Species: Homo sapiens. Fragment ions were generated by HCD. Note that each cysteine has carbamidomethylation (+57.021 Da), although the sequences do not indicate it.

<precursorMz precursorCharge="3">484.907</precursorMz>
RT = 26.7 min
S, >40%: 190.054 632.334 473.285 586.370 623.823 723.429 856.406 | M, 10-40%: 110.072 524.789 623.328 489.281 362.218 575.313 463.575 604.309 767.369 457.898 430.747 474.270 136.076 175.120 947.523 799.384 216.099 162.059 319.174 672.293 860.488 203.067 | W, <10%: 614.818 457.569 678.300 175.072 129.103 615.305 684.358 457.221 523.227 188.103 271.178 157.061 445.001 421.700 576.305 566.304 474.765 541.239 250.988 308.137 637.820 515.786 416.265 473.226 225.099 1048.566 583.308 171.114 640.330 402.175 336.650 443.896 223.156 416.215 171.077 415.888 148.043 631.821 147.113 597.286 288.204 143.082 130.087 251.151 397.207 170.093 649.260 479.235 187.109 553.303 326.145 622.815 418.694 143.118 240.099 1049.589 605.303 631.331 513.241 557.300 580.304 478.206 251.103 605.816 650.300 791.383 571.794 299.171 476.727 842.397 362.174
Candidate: (ac)-M(ox)NTTSHHIGQLR
P(correct): 0.99
Modifications: acetylation on the N-terminus and oxidation on M1; Elemental formula: C59H97N21O20S; Matched intensity: 63%; Bond coverage: 11 of 11; Protein's organism: Homo sapiens; Observed mass: 1451.699 Da; Order taken from the database: none
Fragment annotation: 110.072 immonium H; 143.118 internal-IG-CO; 162.059 a1; 171.114 internal-IG; 175.120 y1; 188.103 internal-NT-CO; 190.054 b1; 216.099 internal-NT; 223.156 internal-HI-CO; 225.099 internal-SH; 240.099 b2-CH4SO; 251.151 internal-HI; 271.178 y2-NH3; 288.204 y2; 299.171 internal-IGQ; 308.137 internal-TSH-H2O; 326.145 internal-TSH; 362.218 y6(2+); 416.265 y3; 430.747 y7(2+); 463.575 precursor-CH4SO(3+); 473.285 y4; 479.235 precursor-NH3(3+); 515.786 y9-H2O(2+); 524.789 y9(2+); 566.304 y10-H2O(2+); 575.313 y10(2+); 586.370 y5; 623.328 y11-H2O(2+); 623.823 y11-NH3(2+); 632.334 y11(2+); 723.429 y6; 860.488 y7; 947.523 y8; 1048.566 y9